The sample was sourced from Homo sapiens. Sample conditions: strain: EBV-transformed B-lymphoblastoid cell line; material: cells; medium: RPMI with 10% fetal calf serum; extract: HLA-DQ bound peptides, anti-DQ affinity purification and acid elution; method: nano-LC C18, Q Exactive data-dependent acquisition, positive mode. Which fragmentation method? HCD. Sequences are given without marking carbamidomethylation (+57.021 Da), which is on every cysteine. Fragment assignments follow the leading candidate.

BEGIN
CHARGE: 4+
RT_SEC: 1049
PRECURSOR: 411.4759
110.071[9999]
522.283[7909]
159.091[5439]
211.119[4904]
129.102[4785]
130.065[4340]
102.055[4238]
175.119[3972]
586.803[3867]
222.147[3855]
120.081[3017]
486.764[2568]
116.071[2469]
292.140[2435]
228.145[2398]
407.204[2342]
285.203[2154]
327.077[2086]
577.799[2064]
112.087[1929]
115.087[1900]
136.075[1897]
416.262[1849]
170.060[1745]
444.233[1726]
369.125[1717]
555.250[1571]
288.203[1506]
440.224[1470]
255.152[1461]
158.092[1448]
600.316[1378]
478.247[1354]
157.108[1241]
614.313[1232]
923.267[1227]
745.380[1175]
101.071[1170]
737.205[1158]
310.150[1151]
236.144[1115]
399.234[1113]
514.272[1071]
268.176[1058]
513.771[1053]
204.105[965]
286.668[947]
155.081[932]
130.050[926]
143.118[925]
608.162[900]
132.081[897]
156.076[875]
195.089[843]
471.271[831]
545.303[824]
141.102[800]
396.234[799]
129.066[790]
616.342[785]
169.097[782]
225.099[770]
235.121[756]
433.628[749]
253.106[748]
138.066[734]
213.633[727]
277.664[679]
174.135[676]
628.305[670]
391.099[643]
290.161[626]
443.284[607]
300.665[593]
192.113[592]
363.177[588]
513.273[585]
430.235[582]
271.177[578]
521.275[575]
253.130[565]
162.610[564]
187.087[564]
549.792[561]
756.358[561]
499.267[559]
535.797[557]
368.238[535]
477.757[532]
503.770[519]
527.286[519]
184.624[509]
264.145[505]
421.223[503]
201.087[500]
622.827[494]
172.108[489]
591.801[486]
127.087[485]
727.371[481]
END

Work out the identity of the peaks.
175.119 -> y1 +R, 288.203 -> y2 +L, 416.262 -> y3 +Q, 545.303 -> y4 +E, 616.342 -> y5 +A, 745.380 -> y6 +E, 486.764 -> y8^2 +AR, 522.283 -> y9^2 +A, 586.803 -> y10^2 +E, 285.203 -> b2 +RK, 236.144 -> b3^2 +W, 300.665 -> b4^2 +E, 514.272 -> b8^2, 549.792 -> b9^2 +A, 614.313 -> b10^2 +E, 157.108 -> y1-18, 158.092 -> y1-17, 271.177 -> y2-17, 399.234 -> y3-17, 727.371 -> y6-18, 477.757 -> y8-18^2, 478.247 -> y8-17^2, 513.273 -> y9-18^2, 513.771 -> y9-17^2, 577.799 -> y10-18^2, 268.176 -> b2-17, 443.284 -> a3, 101.071 -> imm(Q), 102.055 -> imm(E), 112.087 -> imm(R-17), 159.091 -> imm(W)

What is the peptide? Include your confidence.
RKWEAAREAEQLR [99%]

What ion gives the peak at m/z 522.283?
For m/z 522.283, the assignment is y9^2: the last 9 residues (AAREAEQLR), charge 2+.

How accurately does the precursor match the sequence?
Error +2.8 ppm vs. calculated m/z 411.4748.

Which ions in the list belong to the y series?
y1, y2, y3, y4, y5, y6, y8, y9 and y10.